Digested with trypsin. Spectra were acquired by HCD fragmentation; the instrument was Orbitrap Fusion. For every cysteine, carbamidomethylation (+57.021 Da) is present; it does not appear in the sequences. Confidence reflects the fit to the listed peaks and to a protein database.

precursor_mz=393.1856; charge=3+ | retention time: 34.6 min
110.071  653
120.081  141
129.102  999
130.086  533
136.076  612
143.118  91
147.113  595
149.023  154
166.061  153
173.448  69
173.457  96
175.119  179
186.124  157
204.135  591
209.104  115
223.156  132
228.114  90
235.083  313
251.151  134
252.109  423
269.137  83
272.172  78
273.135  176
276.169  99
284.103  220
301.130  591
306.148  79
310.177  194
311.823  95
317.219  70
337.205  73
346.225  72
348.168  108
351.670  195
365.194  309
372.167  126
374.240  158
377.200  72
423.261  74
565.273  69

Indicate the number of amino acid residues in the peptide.
Residues: 11.

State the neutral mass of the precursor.
The neutral mass is 1176.535 Da, from (m/z − 1.00728) × 3.

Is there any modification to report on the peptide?
Yes - oxidation on M7.

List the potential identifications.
{"YHAGNNM(ox)GIGK": "almost certain"}

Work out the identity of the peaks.
147.113 is y1; 204.135 is y2; 317.219 is y3; 374.240 is y4; 301.130 is b2; 372.167 is b3; 129.102 is y1-H2O; 130.086 is y1-NH3; 186.124 is y2-H2O; 273.135 is a2; 209.104 is internal HA; 110.071 is H immonium; 136.076 is Y immonium

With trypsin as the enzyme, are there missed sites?
No.